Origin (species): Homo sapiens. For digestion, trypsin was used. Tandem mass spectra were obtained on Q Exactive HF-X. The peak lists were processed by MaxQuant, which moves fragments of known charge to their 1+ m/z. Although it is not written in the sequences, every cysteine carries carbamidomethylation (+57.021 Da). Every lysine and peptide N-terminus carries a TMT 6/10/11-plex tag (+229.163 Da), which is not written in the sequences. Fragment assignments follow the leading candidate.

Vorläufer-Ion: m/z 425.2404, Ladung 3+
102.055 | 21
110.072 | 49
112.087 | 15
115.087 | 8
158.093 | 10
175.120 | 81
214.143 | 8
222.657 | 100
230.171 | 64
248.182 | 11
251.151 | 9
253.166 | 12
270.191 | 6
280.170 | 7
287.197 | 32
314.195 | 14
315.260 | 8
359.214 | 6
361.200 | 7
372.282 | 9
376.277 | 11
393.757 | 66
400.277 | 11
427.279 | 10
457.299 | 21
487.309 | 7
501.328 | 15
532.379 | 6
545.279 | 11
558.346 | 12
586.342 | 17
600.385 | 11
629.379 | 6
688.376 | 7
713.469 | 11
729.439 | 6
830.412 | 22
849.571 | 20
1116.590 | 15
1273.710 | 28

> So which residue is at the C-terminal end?
Arginine, i.e. R.

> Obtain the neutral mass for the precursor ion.
The neutral mass is 1272.699 Da, from (m/z − 1.00728) × 3.

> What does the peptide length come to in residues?
Peptide length = 9 residues.

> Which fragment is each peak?
immonium E at 102.055 | immonium R-NH3 at 112.087 | y1-NH3 at 158.093 | y1 at 175.120 | y3-NH3²⁺ at 214.143 | y3²⁺ at 222.657 | intact tag at 230.171 | int IR at 270.191 | y4²⁺ at 280.170 | y2-NH3 at 314.195 | a2 at 372.282 | b2 at 400.277 | y3-NH3 at 427.279 | b3 at 457.299 | a4 at 558.346 | b4 at 586.342 | y5 at 688.376 | b6 at 830.412 | p at 1273.710

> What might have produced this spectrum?
GLGEEDIRR (99%)

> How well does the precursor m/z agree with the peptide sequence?
+0.4 ppm, based on a calculated m/z of 425.2402.

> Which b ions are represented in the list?
b2, b3, b4 and b6.

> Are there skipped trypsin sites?
The count is 1, after R8.

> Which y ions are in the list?
y1, y3, y4 and y5.